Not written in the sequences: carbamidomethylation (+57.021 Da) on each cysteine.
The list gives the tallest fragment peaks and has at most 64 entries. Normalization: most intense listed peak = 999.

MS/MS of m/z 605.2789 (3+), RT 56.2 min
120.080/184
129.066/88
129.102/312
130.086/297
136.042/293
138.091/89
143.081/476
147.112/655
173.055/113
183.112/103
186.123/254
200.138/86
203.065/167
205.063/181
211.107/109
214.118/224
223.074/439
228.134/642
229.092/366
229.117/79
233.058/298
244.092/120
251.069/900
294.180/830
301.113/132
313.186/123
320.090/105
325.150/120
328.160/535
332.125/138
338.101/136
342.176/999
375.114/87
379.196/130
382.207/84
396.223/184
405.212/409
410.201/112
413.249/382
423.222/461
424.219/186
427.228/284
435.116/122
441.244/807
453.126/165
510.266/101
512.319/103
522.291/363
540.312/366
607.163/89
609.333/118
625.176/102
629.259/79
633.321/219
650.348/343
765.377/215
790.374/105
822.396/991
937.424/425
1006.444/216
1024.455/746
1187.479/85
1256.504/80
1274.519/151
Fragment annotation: y1 +K (147.112), y2 +F (294.180), y3 +E (423.222), y4 +V (522.291), y5 +Q (650.348), y6 +D (765.377), y7 +G (822.396), y8 +D (937.424), y9 +S (1024.455), y10 +M[Dioxidation] (1187.479), y11 +S (1274.519), b2 +IN (228.134), b3 +N (342.176), b4 +V (441.244), b5 +V (540.312), b7 +SM[Dioxidation] (790.374), y1-18 (129.102), y1-17 (130.086), y3-18 (405.212), y5-17 (633.321), y9-18 (1006.444), y11-18 (1256.504), b2-17 (211.107), b3-17 (325.150), b4-17 (424.219), b6-18 (609.333), a2 (200.138), a4 (413.249), a5 (512.319), internal DG (173.055), internal NV-28 (186.123), internal SD (203.065), internal NV (214.118), internal SM[Dioxidation]-28 (223.074), internal NN (229.092), internal VE (229.117), internal SM[Dioxidation]-18 (233.058), internal DQ (244.092), internal SM[Dioxidation] (251.069), internal GDQ (301.113), internal NVV (313.186), internal SM[Dioxidation]S-18 (320.090), internal NNV (328.160), internal SM[Dioxidation]S (338.101), internal SDGD (375.114), internal NNVV (427.228), internal SM[Dioxidation]SD (453.126), imm(F) (120.080)
Likeliest peptide: INNVVSM[Dioxidation]SDGDQVEFK
How sure: 0.90
Runners-up: none close
Error: -2.8 ppm | Protein: Uncharacterized protein (NVIE_016740, A0A060HS03) | Stretches of unproven order: I1-N2

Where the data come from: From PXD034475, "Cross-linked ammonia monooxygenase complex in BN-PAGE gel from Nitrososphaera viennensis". The specimen is from Nitrososphaera viennensis EN76. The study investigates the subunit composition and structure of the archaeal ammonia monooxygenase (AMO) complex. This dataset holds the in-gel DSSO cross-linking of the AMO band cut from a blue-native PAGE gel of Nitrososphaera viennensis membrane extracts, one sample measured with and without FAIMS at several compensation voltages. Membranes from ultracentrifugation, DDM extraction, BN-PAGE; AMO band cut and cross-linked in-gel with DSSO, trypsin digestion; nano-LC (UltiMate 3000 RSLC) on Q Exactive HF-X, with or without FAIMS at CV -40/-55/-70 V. Experimental condition: strain: EN76; material: membrane protein complex (ammonia monooxygenase band); treatment: DSSO cross-linking; medium: freshwater medium with ammonium chloride and pyruvate, continuous culture; extract: DDM membrane extract, BN-PAGE band 7. Proteolysis was carried out with trypsin. Fragmentation | HCD.